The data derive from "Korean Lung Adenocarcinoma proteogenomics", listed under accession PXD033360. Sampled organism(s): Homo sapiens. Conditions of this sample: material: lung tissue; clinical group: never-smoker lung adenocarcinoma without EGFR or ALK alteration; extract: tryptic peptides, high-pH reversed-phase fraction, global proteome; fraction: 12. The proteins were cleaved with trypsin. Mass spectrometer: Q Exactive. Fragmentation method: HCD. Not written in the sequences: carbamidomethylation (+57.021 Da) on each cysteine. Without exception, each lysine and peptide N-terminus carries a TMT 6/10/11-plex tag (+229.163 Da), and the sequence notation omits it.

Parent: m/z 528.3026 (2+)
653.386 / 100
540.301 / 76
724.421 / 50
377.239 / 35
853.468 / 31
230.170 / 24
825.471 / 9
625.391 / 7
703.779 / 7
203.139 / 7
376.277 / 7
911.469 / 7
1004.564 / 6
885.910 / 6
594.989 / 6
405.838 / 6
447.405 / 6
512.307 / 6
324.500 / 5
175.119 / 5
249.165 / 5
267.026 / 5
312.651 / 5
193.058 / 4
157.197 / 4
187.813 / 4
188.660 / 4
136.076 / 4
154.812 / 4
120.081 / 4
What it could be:
1. FYLAELA (high)
Modifications: only the fixed ones
Elemental formula: C49[13C]4H79N8[15N]O13
Calculated monoisotopic mass: 1054.5902 Da
Error: +0.4 ppm
Bonds covered: 5 of 6
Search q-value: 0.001
Termini: one end was not made by the enzyme
Fragment assignments:
  653.39 b3
  540.30 b2
  724.42 b4
  377.24 b1
  853.47 b5
  230.17 whole tag
  825.47 a5
  625.39 a3
  203.14 y2
  512.31 a2
  136.08 immonium Y
  120.08 immonium F